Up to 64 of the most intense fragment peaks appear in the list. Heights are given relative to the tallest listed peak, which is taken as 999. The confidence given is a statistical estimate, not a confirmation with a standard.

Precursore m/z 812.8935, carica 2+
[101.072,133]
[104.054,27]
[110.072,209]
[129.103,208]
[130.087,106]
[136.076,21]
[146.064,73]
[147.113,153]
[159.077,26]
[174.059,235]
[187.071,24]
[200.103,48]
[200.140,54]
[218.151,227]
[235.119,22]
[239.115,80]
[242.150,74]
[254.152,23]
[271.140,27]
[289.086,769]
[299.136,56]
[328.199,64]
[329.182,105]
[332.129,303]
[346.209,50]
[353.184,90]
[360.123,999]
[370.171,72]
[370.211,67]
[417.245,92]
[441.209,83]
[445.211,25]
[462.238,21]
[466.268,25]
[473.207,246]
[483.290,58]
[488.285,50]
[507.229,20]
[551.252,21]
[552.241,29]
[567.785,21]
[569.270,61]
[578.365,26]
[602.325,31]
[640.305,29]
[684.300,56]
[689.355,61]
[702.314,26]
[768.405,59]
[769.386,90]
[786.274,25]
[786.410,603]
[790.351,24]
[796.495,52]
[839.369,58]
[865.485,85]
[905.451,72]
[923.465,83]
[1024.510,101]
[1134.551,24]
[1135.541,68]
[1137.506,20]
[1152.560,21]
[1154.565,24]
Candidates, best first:
- (ac)-MDAIQTHPSNAAQAK (confidence 99%)
Calculated mass: 1623.7675 Da | Species: Neurospora crassa
What each peak is: 101.072 Imm-Q, 104.054 Imm-M, 110.072 Imm-H, 129.103 y1-H2O, 130.087 y1-NH3, 146.064 a1, 147.113 y1, 159.077 int(DA-CO), 174.059 b1, 187.071 int(DA), 200.103 int(AQ), 200.140 y2-H2O, 218.151 y2, 235.119 int(HP), 239.115 int(TH), 242.150 int(IQ), 271.140 int(AAQ), 289.086 b2, 299.136 int(PSN), 328.199 y3-H2O, 329.182 y3-NH3, 332.129 a3, 346.209 y3, 360.123 b3, 370.171 int(PSNA), 417.245 y4, 441.209 int(PSNAA), 445.211 a4, 462.238 y9^2+, 473.207 b4, 488.285 y5, 567.785 y11-H2O^2+, 569.270 int(PSNAAQ), 602.325 y6, 684.300 b6-H2O, 689.355 y7, 702.314 b6, 768.405 y8-H2O, 769.386 y8-NH3, 786.410 y8, 839.369 b7, 905.451 y9-H2O, 923.465 y9, 1024.510 y10, 1134.551 y11-H2O, 1135.541 y11-NH3, 1137.506 b10, 1152.560 y11

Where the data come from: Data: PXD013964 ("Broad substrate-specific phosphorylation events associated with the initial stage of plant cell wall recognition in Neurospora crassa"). The sample was prepared from Neurospora crassa. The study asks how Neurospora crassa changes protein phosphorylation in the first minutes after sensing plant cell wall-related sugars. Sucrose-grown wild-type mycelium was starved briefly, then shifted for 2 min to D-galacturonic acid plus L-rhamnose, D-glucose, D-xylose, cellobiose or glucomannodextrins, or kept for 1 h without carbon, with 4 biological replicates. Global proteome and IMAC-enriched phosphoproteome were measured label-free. Recorded for this sample: strain: FGSC 2489; genotype: wild type; medium: Vogel's salts, pre-grown on 2% sucrose; treatment: D-xylose; dose: 2 mM; time: 2 minute. Enzyme: trypsin. The data come from Q Exactive.